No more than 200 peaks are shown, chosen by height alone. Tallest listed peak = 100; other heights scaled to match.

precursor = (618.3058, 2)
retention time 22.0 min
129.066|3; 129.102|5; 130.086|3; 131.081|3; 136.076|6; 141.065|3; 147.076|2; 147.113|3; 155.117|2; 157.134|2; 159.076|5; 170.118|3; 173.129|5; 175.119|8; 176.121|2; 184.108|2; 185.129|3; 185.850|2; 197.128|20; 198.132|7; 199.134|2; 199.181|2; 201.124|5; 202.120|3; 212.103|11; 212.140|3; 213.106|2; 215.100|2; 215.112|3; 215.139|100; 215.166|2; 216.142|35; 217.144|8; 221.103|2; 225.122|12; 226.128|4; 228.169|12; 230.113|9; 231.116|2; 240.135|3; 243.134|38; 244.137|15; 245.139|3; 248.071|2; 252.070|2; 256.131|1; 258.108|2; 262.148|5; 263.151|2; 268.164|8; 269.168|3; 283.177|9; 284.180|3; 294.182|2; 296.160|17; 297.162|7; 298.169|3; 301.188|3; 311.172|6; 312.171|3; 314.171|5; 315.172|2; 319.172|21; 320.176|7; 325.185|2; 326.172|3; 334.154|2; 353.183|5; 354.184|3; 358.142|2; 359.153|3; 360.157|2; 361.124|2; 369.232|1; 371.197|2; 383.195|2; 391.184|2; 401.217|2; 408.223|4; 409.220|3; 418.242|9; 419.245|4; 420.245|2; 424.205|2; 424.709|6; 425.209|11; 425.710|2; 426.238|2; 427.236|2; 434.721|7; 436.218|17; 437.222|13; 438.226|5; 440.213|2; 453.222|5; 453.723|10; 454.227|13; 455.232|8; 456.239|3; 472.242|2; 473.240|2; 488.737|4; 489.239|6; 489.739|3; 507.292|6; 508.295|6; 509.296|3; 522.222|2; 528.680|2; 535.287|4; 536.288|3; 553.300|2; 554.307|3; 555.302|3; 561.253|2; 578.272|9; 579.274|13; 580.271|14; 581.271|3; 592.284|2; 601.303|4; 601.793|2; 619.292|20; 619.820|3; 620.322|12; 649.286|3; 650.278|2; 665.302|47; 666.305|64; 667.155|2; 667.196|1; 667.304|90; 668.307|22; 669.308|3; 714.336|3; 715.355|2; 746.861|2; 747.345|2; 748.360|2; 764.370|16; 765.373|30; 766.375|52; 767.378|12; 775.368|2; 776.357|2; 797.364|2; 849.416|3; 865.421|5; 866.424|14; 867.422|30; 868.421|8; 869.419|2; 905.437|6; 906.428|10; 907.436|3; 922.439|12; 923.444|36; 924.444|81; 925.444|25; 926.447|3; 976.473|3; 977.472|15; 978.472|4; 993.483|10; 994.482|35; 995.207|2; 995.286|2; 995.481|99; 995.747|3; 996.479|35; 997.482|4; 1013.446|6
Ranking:
#1 ELAGTVSC[+57.0215]VGSR	0.99
PTMs: carbamidomethylation on C8
Mass error: -0.4 ppm
Explained intensity: 30%
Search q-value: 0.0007
Measured neutral mass: 1234.597 Da
Termini: one end was not made by the enzyme
Order not shown by the fragments: E1-L2
Peak annotations: y1 175.119 | y2 262.148 | y3 319.172 | y4 418.242 | y5 578.272 | y6 665.302 | y7 764.370 | y8 865.421 | y9 922.439 | y10 993.483 | b2 243.134 | b3 314.171 | b4 371.197 | b5 472.242 | y4-NH3 401.217 | y7-NH3 747.345 | y8-H2O^2 424.205 | b2-H2O 225.122 | b3-H2O 296.160 | b4-H2O 353.183 | b5-H2O 454.227 | b6-H2O 553.300 | a2 215.139 | internal-AGT-H2O 212.103 | internal-AGT 230.113 | y1+i 176.121 | internal-AGT-H2O+i 213.106 | a2+i 216.142 | a2+2i 217.144 | b2-H2O+i 226.128 | internal-AGT+i 231.116 | b2+i 244.137 | b2+2i 245.139 | y2+i 263.151 | b3-H2O+i 297.162 | b3-H2O+2i 298.169 | b3+i 315.172 | y3+i 320.176 | b4-H2O+i 354.184 | y4+i 419.245 | y4+2i 420.245 | b5-H2O+i 455.232 | b5-H2O+2i 456.239

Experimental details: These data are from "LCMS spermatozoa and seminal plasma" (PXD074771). The sample material stems from Equus caballus. Paired proteomic comparison of seminal plasma and spermatozoa fractions obtained from the same ejaculates of adult stallions. The aim is to compare abundance-based functional specialization between the two semen compartments. Conditions of this sample: material: seminal plasma. Proteolysis was carried out with trypsin. MS/MS on Q Exactive HF, fragmentation by HCD.